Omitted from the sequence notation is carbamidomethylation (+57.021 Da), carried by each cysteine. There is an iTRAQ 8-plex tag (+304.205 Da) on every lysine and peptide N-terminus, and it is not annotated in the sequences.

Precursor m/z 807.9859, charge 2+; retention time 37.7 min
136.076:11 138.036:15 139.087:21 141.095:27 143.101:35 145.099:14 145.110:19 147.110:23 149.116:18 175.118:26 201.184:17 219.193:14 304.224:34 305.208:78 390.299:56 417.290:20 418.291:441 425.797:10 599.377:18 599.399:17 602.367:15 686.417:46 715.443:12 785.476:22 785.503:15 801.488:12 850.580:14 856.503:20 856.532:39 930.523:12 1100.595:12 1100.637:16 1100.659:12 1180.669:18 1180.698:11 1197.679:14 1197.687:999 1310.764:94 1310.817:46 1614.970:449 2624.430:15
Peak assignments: 175.12 -> y1 | 602.37 -> y6 | 715.44 -> y7 | 930.52 -> y9 | 1100.64 -> y11 | 1197.69 -> y12 | 418.29 -> b1 | 1180.67 -> y12-NH3 | 390.30 -> a1 | 1614.97 -> p
Possible identities:
#1 IPGLNTLGVSLAR (99%)
PTMs: only the fixed ones
Elemental formula: C65[13C]7H127N20[15N]O20
Calculated mass: 1613.9771 Da
Error: -12.3 ppm
Explained intensity: 73%

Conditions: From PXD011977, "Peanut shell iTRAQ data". Species: Arachis hypogaea. Recorded for this sample: run type: fraction series; material: shell; extract: high-pH reversed-phase peptide fraction; itraq channels: mixed treatment conditions. Protein digestion was performed with trypsin. MS instrument: TripleTOF 5600.